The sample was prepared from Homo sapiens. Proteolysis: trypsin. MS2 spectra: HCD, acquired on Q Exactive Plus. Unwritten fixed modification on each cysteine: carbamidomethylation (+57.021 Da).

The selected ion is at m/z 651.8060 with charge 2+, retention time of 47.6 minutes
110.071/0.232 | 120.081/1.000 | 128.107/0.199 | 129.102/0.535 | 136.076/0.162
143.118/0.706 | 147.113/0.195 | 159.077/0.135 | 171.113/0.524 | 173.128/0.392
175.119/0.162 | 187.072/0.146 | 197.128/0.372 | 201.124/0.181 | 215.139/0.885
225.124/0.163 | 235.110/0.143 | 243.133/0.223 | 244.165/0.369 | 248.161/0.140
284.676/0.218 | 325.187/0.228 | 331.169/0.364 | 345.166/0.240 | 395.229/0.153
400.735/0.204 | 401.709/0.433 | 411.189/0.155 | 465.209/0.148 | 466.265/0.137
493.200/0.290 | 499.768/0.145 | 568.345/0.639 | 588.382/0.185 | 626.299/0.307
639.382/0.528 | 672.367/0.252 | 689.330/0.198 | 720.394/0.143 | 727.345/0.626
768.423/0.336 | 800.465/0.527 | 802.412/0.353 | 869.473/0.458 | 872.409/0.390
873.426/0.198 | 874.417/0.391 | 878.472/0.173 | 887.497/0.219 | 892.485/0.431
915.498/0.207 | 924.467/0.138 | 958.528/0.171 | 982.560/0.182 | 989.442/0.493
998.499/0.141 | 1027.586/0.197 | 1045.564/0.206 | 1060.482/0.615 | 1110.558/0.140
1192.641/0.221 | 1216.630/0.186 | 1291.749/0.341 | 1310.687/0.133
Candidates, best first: {"ELADFTCAFTK": "near certain, 99%"}
Modified residues: only the fixed ones
Formula: C58H87N13O19S
Theoretical neutral mass: 1301.5962 Da
Mass error: +1.0 ppm
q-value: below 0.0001
Measured neutral mass: 1301.597 Da
Order not fixed by the main ion series: E1-L2
Assignments: 120.081 -> immonium F, 129.102 -> y1-H2O, 147.113 -> y1, 215.139 -> a2, 225.124 -> b2-H2O, 243.133 -> b2, 248.161 -> y2, 395.229 -> y3, 411.189 -> b4-H2O, 466.265 -> y4, 626.299 -> y5, 727.345 -> y6, 874.417 -> y7, 989.442 -> y8, 1060.482 -> y9